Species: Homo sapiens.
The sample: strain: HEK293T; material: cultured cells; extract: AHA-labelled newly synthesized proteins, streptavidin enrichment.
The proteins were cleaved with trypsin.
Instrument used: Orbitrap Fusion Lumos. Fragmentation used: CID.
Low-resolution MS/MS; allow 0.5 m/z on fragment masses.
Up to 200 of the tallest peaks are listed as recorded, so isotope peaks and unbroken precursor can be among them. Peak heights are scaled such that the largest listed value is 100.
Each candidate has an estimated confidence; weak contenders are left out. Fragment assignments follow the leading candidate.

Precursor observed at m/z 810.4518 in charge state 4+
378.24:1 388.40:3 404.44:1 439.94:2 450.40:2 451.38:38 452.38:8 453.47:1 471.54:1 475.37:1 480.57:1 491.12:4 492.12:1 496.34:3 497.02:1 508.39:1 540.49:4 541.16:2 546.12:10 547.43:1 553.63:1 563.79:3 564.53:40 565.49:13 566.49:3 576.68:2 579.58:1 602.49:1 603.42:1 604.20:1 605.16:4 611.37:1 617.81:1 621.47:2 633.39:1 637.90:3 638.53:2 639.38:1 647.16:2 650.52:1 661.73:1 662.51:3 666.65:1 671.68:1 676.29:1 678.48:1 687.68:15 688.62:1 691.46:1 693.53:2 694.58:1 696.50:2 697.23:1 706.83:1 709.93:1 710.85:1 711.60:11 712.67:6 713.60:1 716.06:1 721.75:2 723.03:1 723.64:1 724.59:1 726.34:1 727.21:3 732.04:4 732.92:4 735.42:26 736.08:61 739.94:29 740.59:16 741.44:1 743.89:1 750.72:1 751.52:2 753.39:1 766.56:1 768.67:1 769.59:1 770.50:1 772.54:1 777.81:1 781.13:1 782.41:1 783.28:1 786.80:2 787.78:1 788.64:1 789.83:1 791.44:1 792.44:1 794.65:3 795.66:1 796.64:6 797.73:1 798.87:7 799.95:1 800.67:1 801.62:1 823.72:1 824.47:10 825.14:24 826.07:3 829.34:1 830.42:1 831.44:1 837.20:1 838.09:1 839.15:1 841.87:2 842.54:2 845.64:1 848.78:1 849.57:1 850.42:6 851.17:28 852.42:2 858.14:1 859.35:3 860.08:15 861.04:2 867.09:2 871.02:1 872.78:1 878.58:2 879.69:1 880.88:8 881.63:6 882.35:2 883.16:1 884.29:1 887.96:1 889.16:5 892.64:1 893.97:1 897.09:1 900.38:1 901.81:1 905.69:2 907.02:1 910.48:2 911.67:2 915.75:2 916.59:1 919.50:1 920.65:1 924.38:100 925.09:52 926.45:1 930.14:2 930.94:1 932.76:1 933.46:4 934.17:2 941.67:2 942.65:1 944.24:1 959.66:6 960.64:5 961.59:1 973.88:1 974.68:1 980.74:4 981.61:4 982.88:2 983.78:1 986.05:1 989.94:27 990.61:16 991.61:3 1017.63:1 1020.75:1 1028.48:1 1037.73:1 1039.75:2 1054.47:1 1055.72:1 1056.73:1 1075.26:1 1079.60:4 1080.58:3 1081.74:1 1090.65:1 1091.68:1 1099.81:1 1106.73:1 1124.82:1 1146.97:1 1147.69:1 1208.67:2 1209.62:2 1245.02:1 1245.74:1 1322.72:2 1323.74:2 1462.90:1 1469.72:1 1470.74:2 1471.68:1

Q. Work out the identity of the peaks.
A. y(1) = 451.38; y(1) M+1 = 452.38; b(7)++ = 546.12; b(11)++ = 732.04; y(9)++ = 739.94; b(13)++ or y(4)-NH3 = 824.47; y(11)++ = 825.14; b(14)++ = 880.88; y(12)++ = 889.16; y(13)++ = 924.38

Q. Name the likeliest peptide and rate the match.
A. (+304.21)-LFLEALVDSVAQGIPFQQHQFDK(+304.21) (99%)

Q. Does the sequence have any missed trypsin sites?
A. No site was missed.